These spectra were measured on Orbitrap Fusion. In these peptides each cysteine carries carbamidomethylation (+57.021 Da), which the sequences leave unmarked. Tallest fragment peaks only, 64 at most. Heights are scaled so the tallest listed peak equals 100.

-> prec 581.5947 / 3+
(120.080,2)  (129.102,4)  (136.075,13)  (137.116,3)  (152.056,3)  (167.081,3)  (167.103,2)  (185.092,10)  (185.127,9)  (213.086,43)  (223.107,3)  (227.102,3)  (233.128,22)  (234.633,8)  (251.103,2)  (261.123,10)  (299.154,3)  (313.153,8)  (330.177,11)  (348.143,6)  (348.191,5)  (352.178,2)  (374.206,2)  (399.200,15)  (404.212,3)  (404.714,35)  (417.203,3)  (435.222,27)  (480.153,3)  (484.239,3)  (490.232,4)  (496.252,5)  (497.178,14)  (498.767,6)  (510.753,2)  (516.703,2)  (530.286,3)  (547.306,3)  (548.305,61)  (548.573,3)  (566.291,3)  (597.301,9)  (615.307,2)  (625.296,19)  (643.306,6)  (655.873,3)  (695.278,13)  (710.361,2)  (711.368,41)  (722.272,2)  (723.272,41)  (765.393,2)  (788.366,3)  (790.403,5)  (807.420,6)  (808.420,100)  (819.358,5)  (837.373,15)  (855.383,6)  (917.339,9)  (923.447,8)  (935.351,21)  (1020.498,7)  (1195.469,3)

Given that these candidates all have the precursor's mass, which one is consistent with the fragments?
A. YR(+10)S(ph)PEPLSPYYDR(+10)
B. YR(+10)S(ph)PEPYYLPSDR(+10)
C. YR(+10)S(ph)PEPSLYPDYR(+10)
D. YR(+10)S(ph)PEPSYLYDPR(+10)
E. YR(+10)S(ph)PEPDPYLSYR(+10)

Candidate E: YR(+10)S(ph)PEPDPYLSYR(+10). b and y ions matched: 7 for A, 10 for B, 8 for C, 7 for D and 16 for E.

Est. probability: 0.99
Ions assigned:
  136.075 imm(Y)
  185.092 internal-PD-CO
  185.127 y1
  213.086 internal-PD
  223.107 internal-SY-CO
  227.102 internal-PE
  233.128 internal-PY-CO
  251.103 internal-SY
  261.123 internal-PY
  313.153 b2-NH3
  330.177 b2
  348.191 y2
  374.206 internal-PYL
  399.200 b3-H3PO4
  404.714 y6 2+
  435.222 y3
  480.153 b3-NH3
  496.252 b4-H3PO4
  497.178 b3
  510.753 y8 2+
  516.703 b8 2+
  548.305 y4
  625.296 b5-H3PO4
  695.278 a5
  711.368 y5
  723.272 b5
  790.403 y6-H2O
  808.420 y6
  837.373 b7-H3PO4
  917.339 b7-H2O
  923.447 y7
  935.351 b7
  1020.498 y8
  1195.469 b9